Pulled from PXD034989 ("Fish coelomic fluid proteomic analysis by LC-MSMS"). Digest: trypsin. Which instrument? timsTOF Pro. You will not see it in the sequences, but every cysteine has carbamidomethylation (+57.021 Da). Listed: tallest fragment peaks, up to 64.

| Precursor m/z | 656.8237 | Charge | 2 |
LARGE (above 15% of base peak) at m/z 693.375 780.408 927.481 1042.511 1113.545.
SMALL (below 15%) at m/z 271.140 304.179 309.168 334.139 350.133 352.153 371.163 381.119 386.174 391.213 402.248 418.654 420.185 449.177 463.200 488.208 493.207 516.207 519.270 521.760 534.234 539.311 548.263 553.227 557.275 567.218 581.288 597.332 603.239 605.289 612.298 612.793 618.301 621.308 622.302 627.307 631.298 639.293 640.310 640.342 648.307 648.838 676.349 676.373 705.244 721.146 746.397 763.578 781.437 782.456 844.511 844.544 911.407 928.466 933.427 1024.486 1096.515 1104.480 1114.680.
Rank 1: AQADFSPGHQVR
ID confidence: almost certain
PTMs: none
Molecular formula: C56H85N19O18
Theoretical neutral mass: 1311.6320 Da
Matched intensity: 65%
Cleavages seen: 8 of 11
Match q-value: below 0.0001
Protein match: Sushi, von Willebrand factor type A, EGF and pentraxin domain-containing protein 1-like (si:ch73-217n20.1, A0A674E0J9)
Stretches of unproven order: P7-G8, Q10-R12
Identified fragments:
693.375: y6
1113.545: y10
927.481: y8
780.408: y7
1042.511: y9
386.174: b4
539.311: y4
612.793: y11-17^2
1096.515: y10-17
648.307: precursor-17^2
350.133: internal-DFS
1024.486: y9-18
557.275: y10^2
621.308: y11^2
676.349: y6-17
603.239: b6-17
612.298: y11-18^2
911.407: b9
521.760: y9^2
402.248: y3
334.139: internal-ADF
271.140: b3
548.263: y10-18^2
516.207: b5-17
519.270: internal-PGHQV